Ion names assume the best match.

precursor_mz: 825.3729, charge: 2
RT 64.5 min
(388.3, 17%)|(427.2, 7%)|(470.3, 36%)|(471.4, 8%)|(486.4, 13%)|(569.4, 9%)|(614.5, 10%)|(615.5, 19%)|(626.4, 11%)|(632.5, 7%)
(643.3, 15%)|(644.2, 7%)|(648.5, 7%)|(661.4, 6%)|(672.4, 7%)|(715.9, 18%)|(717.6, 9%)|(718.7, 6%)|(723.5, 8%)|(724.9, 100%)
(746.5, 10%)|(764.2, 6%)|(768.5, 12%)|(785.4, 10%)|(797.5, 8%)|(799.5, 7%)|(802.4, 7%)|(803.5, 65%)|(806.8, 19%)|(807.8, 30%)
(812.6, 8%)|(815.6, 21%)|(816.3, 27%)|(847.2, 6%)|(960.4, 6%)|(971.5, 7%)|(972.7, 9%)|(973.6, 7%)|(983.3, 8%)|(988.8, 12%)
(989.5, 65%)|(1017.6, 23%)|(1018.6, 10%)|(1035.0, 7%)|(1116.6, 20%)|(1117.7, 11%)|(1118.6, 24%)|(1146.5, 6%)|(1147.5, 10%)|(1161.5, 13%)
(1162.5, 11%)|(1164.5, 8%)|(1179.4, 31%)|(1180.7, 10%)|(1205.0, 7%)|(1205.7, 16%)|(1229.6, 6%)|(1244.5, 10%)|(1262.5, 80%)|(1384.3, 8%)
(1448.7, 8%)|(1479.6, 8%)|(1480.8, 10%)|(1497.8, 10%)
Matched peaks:
y4	486.4
y5 +E	615.5
y6 +M	746.5
y7 +G	803.5
y8 +W	989.5
y9 +E	1118.6
y10 +S	1205.7
y11 +G	1262.5
y12 +W	1448.7
y12++	724.9
y13++ +S	768.5
b3 +NSW	388.3
b6 +GSE	661.4
b10	1164.5
b13 +GYI	1497.8
y7-H2O	785.4
y8-H2O	971.5
y12-H2O++	715.9
b4-H2O	427.2
b6-H2O	643.3
b10-H2O	1146.5
b10-NH3	1147.5
b13-H2O	1479.6
parent-H2O++	816.3
Interpretation: NSWGSEWGMEGYIK(+6) (99%)
Modified residues: a heavy SILAC label on K14
Calculated monoisotopic mass: 1648.7287 Da
Precursor mass error: +1.5 ppm
Backbone bonds with an ion: 11 of 13
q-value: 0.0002
Source protein: Procathepsin L (Ctsl, P06797)
Position in protein: 300-313
Species: Mus musculus

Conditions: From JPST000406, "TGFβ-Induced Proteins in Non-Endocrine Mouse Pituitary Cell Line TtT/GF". Derived from Mus musculus. Conditions of this sample: strain: TtT/GF; material: cultured cells; silac mix: vehicle (light) and TGFβ (heavy); fraction: fraction 4. Cleavage enzyme: trypsin. Spectrometer: LTQ Orbitrap. The fragment scans are low resolution (about ±0.5 m/z).